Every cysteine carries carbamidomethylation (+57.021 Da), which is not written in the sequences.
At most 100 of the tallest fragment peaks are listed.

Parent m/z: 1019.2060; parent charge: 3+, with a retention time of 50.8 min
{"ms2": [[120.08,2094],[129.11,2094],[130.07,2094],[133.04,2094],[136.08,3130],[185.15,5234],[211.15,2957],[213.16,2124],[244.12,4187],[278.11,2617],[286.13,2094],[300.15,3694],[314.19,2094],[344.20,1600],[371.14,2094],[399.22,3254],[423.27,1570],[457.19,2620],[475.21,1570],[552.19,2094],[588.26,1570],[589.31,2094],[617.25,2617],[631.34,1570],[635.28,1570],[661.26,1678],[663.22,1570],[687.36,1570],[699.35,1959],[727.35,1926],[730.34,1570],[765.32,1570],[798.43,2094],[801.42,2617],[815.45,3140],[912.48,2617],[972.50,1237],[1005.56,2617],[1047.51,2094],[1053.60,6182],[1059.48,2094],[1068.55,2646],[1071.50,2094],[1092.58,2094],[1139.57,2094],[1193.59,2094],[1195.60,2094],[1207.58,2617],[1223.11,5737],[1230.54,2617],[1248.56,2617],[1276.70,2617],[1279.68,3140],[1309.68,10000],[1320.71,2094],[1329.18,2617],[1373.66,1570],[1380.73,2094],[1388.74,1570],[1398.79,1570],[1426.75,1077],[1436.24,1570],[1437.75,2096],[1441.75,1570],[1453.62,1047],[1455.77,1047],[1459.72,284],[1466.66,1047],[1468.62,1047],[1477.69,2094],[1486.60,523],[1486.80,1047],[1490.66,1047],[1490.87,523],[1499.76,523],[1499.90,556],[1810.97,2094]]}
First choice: LADVVLGFDSLDPYLKGLAPYFGCIVGR [0.90]
Modified residues: only the fixed ones | Calculated monoisotopic mass: 3054.5889 Da | Mass error: +2.4 ppm | Explained intensity: 32% | Cleavages seen: 11 of 27 | Neutral mass: 3054.596 Da | Stretches of unproven order: L1-A2, G7-F8, D9-D12, P13-L15, G17-L18, P20-R28
Interpreted peaks: 1068.55 (y9+); 1139.57 (y10+); 1309.68 (y12+); 1437.75 (y13+); 1810.97 (y16+); 1223.11 (y22++); 1279.68 (y23++); 1329.18 (y24++); 1436.24 (y26++); 300.15 (b3+); 399.22 (b4+); 815.45 (b8+); 314.19 (y3-NH3+); 912.48 (b9-H2O+); 120.08 (imm. F); 133.04 (imm. C(cam)); 136.08 (imm. Y)

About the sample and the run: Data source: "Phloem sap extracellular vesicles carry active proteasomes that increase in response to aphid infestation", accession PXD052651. This one is from Cucumis melo var. momordica. Phloem sap EVs purified, processed by automated SP3 on carboxylate magnetic beads, trypsin digested; nanoLC C18 60 min gradient on TripleTOF 6600plus, data-dependent acquisition. The sample: material: phloem sap extracellular vesicles. Digest: trypsin. Spectrometer: TripleTOF 5600.